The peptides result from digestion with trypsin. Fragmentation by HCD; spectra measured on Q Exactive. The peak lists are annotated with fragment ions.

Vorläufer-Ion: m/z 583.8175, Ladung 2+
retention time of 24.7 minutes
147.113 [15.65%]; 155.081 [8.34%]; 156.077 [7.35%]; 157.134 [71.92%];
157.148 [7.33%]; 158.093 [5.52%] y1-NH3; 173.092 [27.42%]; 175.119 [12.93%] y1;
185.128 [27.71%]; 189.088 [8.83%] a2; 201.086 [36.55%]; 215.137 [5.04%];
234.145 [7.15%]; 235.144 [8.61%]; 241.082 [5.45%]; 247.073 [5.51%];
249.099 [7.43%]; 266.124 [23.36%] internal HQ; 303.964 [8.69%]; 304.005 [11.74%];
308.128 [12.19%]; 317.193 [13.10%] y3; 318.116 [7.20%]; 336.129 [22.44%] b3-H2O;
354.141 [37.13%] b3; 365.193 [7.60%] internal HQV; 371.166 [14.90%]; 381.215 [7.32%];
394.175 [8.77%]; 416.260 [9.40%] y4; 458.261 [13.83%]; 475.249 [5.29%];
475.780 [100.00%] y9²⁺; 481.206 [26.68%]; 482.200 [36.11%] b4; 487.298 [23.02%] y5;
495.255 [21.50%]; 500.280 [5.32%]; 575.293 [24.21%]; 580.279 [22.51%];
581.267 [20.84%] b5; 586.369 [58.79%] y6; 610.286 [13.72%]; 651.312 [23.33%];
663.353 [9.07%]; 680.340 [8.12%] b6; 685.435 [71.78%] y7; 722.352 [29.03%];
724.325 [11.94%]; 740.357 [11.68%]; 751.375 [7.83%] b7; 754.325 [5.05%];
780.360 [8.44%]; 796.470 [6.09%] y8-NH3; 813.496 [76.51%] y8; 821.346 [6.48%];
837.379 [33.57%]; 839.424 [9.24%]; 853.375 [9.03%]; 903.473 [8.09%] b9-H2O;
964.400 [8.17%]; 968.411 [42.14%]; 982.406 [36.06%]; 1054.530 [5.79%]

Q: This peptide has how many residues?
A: 11 residues.

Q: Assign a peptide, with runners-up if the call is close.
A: SEHQVVAVAAR, high, 99%
Likely co-fragmented peptide: AEMDAAVSSC(cam)K (2+), giving y1 = 147.113, b2 = 201.086, y3 = 394.175, y4 = 481.206, y5 = 580.279, y6 = 651.312, y7 = 722.352, y8 = 837.379, y9 = 968.411